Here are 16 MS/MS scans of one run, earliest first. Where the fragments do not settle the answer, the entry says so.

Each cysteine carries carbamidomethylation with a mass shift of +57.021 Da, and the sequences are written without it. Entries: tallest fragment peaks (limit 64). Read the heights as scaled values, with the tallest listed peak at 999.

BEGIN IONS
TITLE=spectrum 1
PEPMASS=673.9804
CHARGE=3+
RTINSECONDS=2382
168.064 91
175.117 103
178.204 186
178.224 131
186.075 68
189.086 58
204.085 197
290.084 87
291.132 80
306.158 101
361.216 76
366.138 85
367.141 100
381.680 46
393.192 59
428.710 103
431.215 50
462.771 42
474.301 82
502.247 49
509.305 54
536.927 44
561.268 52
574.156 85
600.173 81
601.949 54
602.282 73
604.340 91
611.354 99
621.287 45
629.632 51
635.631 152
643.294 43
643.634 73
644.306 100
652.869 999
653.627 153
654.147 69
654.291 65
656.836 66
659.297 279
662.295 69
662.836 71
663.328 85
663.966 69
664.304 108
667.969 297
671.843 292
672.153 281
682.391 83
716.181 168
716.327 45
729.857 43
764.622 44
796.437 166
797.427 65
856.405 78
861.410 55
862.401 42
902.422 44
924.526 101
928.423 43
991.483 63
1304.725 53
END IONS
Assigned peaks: 175.117 y(1), 361.216 y(3), 474.301 y(4), 611.354 y(5), 682.391 y(6), 796.437 y(7), 924.526 y(8), 462.771 y(8)^2, 604.340 y(11)^2, 1304.725 y(12), 652.869 y(12)^2, 902.422 y(16)^2, 601.949 y(16)^3, 635.631 y(17)^3, 716.181 b(6), 189.086 a(2), 667.969 parent-18^3, 509.305 PPSVK internal, 602.282 y(16)^3 M+1
Interpretation: DTSCVDPPSVKNAHIVSR, carrying a calcium ion in place of two protons (+37.947 Da) at an undetermined site
How sure: 90%

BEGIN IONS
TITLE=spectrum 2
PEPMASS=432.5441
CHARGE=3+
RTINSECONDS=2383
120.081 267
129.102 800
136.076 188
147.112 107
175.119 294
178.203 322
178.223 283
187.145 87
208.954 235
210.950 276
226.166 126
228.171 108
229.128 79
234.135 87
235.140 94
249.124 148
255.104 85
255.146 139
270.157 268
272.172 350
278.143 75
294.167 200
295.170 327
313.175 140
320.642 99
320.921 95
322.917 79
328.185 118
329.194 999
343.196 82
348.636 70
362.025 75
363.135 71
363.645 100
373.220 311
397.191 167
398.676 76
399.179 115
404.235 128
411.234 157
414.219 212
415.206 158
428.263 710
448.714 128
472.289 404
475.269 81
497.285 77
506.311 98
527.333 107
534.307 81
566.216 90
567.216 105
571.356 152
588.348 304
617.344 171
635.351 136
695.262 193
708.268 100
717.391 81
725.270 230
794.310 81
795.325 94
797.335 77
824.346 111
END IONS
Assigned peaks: 175.119 y(1), 272.172 y(2), 373.220 y(3), 472.289 y(4), 571.356 y(5), 228.171 b(2), 725.270 b(6), 363.135 b(6)^2, 255.146 y(2)-17
Interpretation: VKDISEVVTPR, carrying an iron(III) ion in place of three protons (+52.911 Da) at an undetermined site
How sure: 90%

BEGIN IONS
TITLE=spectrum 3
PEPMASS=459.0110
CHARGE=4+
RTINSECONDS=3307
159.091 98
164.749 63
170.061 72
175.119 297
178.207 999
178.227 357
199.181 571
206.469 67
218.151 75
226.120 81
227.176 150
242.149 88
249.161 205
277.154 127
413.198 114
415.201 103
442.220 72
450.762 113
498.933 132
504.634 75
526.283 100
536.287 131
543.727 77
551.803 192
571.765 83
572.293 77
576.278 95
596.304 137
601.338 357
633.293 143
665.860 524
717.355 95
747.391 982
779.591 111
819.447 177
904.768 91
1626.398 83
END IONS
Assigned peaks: 175.119 y(1), 717.355 y(7), 551.803 y(10)^2, 601.338 y(11)^2, 665.860 y(12)^2, 747.391 y(13)^2, 536.287 y(14)^3, 227.176 b(2), 199.181 a(2), 249.161 IY-28 internal, 277.154 IY internal
Interpretation: LLIYEVTKRPSGVSDR
How sure: 90%

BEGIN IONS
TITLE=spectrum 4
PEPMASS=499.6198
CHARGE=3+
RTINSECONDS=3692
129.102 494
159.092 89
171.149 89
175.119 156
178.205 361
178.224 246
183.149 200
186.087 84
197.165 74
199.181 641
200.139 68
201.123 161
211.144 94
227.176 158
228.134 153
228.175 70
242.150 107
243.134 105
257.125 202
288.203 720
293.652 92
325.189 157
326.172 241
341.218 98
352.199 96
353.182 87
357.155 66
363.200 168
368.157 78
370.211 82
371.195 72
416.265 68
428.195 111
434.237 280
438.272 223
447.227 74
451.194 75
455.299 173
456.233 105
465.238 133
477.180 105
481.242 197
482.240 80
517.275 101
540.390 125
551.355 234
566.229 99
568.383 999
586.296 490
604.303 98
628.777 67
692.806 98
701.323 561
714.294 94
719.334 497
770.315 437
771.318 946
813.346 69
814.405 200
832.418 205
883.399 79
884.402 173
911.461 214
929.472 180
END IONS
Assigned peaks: 175.119 y(1), 363.200 y(3), 434.237 y(4), 517.275 y(5), 604.303 y(6), 719.334 y(7), 832.418 y(8), 929.472 y(9), 465.238 y(9)^2, 455.299 b(4), 568.383 b(5), 586.296 y(6)-18, 293.652 y(6)-18^2, 701.323 y(7)-18, 814.405 y(8)-18, 911.461 y(9)-18, 456.233 y(9)-18^2, 211.144 b(2)-17, 438.272 b(4)-17, 551.355 b(5)-17, 540.390 a(5), 200.139 IN-28 internal, 228.134 IN internal, 325.189 NLP internal, 326.172 PLD internal, 341.218 INL internal
Interpretation: KVINLPLDST[-18.0106]ATSR
How sure: 75%
Lower-ranked matches: KVINLPLDS[-18.0106]TATSR 15%
Too few site-determining ions to place the modification firmly.

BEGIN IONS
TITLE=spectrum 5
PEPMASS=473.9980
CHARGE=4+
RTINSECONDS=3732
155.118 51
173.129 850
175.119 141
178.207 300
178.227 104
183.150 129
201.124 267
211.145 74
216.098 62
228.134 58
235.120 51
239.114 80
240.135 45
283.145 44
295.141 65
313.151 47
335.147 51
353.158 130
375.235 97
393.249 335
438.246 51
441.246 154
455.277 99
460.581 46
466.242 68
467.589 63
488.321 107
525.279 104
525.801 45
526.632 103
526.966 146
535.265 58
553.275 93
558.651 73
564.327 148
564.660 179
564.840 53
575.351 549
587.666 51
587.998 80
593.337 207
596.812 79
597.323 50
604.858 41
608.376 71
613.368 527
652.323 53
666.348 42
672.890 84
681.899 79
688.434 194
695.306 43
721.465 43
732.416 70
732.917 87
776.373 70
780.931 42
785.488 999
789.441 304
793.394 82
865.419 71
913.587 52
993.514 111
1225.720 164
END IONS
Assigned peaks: 608.376 y(5), 721.465 y(6), 525.801 y(9)^2, 216.098 b(2), 353.158 b(3), 466.242 b(4), 695.306 b(6), 335.147 b(3)-18, 438.246 a(4)
Interpretation: SQHLDNFSNQIGKLYK via the M+1 peak
How sure: 90%

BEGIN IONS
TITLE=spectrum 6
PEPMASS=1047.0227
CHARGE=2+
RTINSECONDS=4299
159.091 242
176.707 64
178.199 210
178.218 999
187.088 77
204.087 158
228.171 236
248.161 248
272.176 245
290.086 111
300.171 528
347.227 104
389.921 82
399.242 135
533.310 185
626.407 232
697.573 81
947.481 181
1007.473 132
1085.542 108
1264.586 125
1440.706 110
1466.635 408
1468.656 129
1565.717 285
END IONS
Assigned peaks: 248.161 y(2), 347.227 y(3), 533.310 y(4), 1007.473 y(9), 1264.586 y(11), 1466.635 y(13), 1565.717 y(14), 300.171 b(2), 399.242 b(3), 626.407 b(5), 272.176 a(2), 228.171 VK internal, 159.091 W immonium
Interpretation: IWVKVSDQESSNADWVTK via the M+1 peak
How sure: 99%

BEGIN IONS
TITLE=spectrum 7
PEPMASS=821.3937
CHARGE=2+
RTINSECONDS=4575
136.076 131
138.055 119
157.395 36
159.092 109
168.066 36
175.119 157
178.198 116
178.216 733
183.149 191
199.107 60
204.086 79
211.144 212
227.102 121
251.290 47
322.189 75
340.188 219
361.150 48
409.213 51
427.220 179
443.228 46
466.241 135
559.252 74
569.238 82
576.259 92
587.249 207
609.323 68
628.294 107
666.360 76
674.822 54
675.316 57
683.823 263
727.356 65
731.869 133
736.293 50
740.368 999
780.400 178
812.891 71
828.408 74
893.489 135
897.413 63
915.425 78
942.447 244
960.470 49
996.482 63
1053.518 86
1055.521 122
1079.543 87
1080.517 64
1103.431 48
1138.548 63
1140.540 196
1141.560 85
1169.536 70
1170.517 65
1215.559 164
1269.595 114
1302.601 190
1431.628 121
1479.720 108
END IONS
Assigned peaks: 175.119 y(1), 322.189 y(2), 942.447 y(7), 1215.559 y(10), 1302.601 y(11), 227.102 b(2), 340.188 b(3), 427.220 b(4), 409.213 b(4)-18, 199.107 a(2), 812.891 parent-17^2
Interpretation: EPISVSSEQ[+0.9840]M[+15.9949]SKFR
How sure: 65%

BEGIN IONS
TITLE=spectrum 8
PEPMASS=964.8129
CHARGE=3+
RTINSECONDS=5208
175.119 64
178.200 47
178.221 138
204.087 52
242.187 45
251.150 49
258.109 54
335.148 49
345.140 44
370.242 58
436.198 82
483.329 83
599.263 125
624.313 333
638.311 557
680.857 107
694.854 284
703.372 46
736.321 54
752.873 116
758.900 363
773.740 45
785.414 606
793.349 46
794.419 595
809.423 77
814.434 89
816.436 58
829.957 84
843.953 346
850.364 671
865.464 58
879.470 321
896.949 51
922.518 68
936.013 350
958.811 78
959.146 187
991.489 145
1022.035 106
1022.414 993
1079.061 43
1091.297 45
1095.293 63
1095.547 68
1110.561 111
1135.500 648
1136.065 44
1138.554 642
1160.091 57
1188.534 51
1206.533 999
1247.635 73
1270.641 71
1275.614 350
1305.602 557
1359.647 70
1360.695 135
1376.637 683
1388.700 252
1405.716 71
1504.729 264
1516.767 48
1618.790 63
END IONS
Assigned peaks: 175.119 y(1), 335.148 y(2), 436.198 y(3), 599.263 y(4), 736.321 y(5), 793.349 y(6), 850.364 y(7), 1022.414 y(9), 1135.500 y(10), 1206.533 y(11), 1305.602 y(12), 1376.637 y(13), 1504.729 y(14), 752.873 y(14)^2, 809.423 y(15)^2, 991.489 b(9), 1138.554 b(10), 1275.614 b(11), 638.311 b(11)^2, 1388.700 b(12), 694.854 b(12)^2, 758.900 b(13)^2, 794.419 b(14)^2, 843.953 b(15)^2, 879.470 b(16)^2, 936.013 b(17)^2, 1022.035 b(19)^2, 1079.061 b(21)^2, 1359.647 b(25)^2, 1188.534 y(11)-18, 258.109 b(3)-18, 345.140 b(4)-18, 785.414 b(14)-18^2, 1270.641 b(24)-18^2, 1110.561 a(10), 1360.695 a(12), 958.811 parent-18^3, 959.146 parent-17^3, 242.187 LK internal, 251.150 HL internal, 370.242 KAVA internal
Interpretation: SSTSPDRIFFHLKAVALGDGGHYTCR
How sure: 75%

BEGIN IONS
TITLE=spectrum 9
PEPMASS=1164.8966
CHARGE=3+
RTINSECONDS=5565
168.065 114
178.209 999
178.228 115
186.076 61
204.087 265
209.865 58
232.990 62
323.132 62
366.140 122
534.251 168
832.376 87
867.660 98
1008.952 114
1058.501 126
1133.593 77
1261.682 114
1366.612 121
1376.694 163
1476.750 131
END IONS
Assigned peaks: 534.251 y(4), 1261.682 y(11), 1376.694 y(12), 1008.952 b(16)^2, 1058.501 b(17)^2
Interpretation: WERPFDVEATKEEDFHVDQATTVKVPMMR via the M+1 peak
How sure: 60%

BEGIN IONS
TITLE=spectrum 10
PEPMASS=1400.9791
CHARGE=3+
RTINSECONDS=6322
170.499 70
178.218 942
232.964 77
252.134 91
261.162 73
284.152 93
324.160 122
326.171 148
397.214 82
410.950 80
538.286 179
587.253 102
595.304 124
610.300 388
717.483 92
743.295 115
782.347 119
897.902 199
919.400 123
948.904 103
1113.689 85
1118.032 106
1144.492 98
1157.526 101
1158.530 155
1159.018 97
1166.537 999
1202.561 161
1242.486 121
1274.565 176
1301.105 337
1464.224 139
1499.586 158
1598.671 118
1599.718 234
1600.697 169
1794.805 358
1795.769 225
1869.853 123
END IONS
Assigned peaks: 610.300 y(5), 782.347 y(7), 919.400 y(8), 1242.486 y(10), 1499.586 y(12), 1598.671 y(13), 1794.805 y(15), 897.902 y(15)^2, 1118.032 y(19)^2, 1166.537 y(20)^2, 1301.105 y(23)^2, 587.253 b(5), 1274.565 b(12), 1599.718 b(15), 1157.526 y(20)-18^2, 743.295 b(7)-18, 324.160 PPE internal, 326.171 PLD internal, 538.286 PPELT internal
Interpretation: IPSCESSPVSTEPLDPTAPPELTPVVQECYHGDGQSYR via the M+1 peak
How sure: 90%

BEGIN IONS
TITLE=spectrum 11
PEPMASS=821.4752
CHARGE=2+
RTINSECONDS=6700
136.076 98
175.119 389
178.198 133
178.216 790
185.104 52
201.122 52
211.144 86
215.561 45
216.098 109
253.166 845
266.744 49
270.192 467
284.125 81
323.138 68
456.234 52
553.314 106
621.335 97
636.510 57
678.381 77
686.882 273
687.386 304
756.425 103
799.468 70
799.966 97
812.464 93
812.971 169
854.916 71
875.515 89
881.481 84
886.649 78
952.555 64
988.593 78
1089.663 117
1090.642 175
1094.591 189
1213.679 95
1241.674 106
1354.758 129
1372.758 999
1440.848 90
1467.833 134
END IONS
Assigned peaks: 175.119 y(1), 875.515 y(7), 988.593 y(8), 1372.758 y(12), 686.882 y(12)^2, 270.192 b(2), 553.314 b(5), 881.481 b(8), 1094.591 b(10), 1241.674 b(11), 621.335 b(11)^2, 1354.758 b(12), 1467.833 b(13), 756.425 y(13)-17^2, 253.166 b(2)-17, 812.464 parent-18^2, 284.125 PGE internal, 687.386 y(12)^2 M+1, 812.971 parent-18^2 M+1
Interpretation: LRPGETLNVNFLLR
How sure: 99%

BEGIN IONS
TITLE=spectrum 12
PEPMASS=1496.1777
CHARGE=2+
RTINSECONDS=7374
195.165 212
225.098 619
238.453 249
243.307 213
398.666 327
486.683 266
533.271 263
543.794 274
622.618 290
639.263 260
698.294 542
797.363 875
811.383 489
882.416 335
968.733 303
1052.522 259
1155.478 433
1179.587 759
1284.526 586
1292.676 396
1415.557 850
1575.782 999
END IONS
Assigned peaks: 811.383 y(7), 882.416 y(8), 1179.587 y(11), 1292.676 y(12), 1575.782 y(15), 225.098 b(2), 698.294 b(6), 797.363 b(7), 1155.478 b(10), 1284.526 b(11), 1415.557 b(12)
Interpretation: SHCLAEVENDEMPADLPSLAADYVESK via the M+1 peak
How sure: 90%

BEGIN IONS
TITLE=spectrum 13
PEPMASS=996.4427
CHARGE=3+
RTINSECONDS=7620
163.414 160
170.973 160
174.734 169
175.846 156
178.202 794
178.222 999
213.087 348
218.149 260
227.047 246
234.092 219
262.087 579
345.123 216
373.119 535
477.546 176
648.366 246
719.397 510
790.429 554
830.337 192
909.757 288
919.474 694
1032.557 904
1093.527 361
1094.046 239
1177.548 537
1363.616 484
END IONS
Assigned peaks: 218.149 y(2), 648.366 y(6), 719.397 y(7), 790.429 y(8), 919.474 y(9), 1032.557 y(10), 1093.527 y(21)^2, 1177.548 y(23)^2, 1363.616 y(26)^2, 262.087 b(2), 234.092 a(2), 213.087 PD internal, 373.119 CPD internal
Interpretation: TCPDCPAPTSTDLSSDEVLEAATESLAK plus a sodium ion in place of a proton (+21.982 Da), site not determined
How sure: 40%

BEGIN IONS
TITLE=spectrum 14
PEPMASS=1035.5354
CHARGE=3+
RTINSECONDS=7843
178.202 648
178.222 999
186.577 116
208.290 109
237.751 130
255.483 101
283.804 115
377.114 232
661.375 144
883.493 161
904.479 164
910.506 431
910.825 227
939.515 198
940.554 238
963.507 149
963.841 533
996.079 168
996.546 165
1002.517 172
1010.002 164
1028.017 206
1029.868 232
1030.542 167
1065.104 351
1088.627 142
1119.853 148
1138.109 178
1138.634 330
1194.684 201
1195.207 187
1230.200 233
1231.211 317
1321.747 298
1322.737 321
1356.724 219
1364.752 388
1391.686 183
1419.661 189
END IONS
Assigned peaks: 940.554 y(9), 1321.747 y(12), 661.375 y(12)^2, 996.079 y(17)^2, 1194.684 y(20)^2, 1230.200 y(21)^2, 1364.752 y(24)^2, 963.507 y(25)^3, 377.114 b(3), 1029.868 parent-17^3
Interpretation: TDCPGDALFHLLRTWPHFTATVKPRPA
How sure: 90%

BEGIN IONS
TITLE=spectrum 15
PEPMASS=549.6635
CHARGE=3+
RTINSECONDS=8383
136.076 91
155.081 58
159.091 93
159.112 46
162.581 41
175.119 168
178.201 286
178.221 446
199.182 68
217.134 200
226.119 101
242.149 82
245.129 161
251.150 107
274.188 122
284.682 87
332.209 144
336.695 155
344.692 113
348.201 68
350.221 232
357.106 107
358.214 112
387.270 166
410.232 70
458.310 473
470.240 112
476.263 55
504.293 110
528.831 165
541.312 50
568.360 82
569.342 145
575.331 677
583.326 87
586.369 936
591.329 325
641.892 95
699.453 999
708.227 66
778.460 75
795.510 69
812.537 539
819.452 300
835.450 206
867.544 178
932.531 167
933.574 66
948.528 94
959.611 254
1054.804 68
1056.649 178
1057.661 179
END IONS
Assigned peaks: 175.119 y(1), 274.188 y(2), 387.270 y(3), 458.310 y(4), 586.369 y(5), 699.453 y(6), 812.537 y(7), 959.611 y(8), 1056.649 y(9), 528.831 y(9)^2, 251.150 b(2), 350.221 b(3), 591.329 b(6), 344.692 b(7)^2, 835.450 b(8), 948.528 b(9), 569.342 y(5)-17, 795.510 y(7)-17, 332.209 b(3)-18, 217.134 PF-28 internal, 226.119 GAP internal, 242.149 LQ internal, 245.129 PF internal, 358.214 PFL internal, 1057.661 y(9) M+1
Interpretation: HLVP[+15.9949]GAPFLLQALVR
How sure: 55%

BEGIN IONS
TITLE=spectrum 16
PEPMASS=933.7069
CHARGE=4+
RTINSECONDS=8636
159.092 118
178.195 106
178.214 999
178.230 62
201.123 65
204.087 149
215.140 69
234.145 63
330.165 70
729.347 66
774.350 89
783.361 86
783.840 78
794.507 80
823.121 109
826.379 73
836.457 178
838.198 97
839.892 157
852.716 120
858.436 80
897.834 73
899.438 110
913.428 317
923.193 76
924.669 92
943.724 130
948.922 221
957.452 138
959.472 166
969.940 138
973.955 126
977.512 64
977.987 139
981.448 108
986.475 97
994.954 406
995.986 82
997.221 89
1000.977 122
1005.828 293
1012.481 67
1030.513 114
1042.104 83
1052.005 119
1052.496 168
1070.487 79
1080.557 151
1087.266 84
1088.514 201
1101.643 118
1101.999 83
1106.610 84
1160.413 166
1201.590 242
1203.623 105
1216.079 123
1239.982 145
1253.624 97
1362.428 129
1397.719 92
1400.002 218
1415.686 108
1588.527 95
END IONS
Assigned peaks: 234.145 y(2), 959.472 y(8), 1088.514 y(9), 1201.590 y(10), 1415.686 y(12), 783.361 b(14)^2, 839.892 b(15)^2, 913.428 b(16)^2, 994.954 b(17)^2, 1216.079 b(21)^2, 215.140 y(4)-17^2, 1070.487 y(9)-18, 1203.623 y(21)-17^2, 774.350 b(14)-18^2, 330.165 TLD internal
Interpretation: VNDAQEHRQDDLGSLFYLTLDVLETDCHVLSK via the M+1 peak
How sure: 90%

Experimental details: Material from Macaca mulatta was analysed. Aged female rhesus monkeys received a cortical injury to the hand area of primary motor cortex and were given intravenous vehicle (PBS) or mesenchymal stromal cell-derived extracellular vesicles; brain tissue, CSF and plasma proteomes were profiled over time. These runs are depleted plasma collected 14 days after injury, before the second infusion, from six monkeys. Conditions of this sample: material: depleted plasma; health: cortical injury of primary motor cortex; time: 14 days after injury (before second infusion). The digest was prepared with trypsin. The mass spectrometer used was Orbitrap Fusion Lumos, with HCD as the fragmentation method.